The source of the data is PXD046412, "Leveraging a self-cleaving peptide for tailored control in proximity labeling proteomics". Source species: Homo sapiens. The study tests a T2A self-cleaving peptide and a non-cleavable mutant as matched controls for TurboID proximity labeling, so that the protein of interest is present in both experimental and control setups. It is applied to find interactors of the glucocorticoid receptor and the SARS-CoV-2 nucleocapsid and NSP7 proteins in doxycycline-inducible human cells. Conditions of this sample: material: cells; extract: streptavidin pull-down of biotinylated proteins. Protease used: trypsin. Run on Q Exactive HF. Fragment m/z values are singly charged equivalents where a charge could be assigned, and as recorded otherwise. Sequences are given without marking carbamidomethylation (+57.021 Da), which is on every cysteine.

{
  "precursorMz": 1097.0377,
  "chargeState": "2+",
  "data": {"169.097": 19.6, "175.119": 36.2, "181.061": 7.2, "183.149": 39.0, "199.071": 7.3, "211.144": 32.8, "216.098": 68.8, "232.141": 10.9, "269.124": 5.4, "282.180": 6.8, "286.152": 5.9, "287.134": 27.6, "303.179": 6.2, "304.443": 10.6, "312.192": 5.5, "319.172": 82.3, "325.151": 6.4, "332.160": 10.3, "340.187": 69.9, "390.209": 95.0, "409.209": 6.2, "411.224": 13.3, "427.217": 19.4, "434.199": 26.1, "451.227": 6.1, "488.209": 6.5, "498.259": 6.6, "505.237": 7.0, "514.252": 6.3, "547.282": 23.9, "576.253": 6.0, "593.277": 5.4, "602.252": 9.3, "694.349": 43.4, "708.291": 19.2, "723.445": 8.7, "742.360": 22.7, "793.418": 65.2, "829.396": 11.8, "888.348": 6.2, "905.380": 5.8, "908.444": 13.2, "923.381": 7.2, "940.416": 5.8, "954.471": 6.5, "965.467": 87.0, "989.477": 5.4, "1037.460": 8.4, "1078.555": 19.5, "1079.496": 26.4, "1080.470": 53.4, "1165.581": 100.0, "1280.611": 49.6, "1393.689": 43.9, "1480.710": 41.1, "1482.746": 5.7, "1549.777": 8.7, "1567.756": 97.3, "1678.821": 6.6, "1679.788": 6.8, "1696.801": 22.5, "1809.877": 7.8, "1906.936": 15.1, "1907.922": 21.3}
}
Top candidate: SQAPLESSLDSLGDVFLDSGR
Match confidence: near certain, 99%
Modified residues: none; Chemical formula: C93H149N25O36; Monoisotopic mass: 2192.0597 Da; Bonds covered: 18 of 20; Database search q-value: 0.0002; From protein: Nuclear mitotic apparatus protein 1 (NUMA1, Q14980); Location: 1782-1802; Protein's organism: Homo sapiens; Residues whose order the peaks leave open: S1-Q2
Matched peaks: 169.10: AP internal, 175.12: y1, 183.15: PL-CO internal, 199.07: b2-NH3, 211.14: PL internal, 216.10: b2, 232.14: y2, 269.12: b3-H2O, 282.18: APL internal, 287.13: b3, 319.17: y3, 340.19: PLE internal, 411.22: APLE internal, 427.22: PLES internal, 434.20: y4, 514.25: PLESS internal, 547.28: y5, 694.35: y6, 793.42: y7, 908.44: y8, 965.47: y9, 1078.56: y10, 1165.58: y11, 1280.61: y12, 1393.69: y13, 1567.76: y15, 1696.80: y16, 1809.88: y17, 1906.94: y18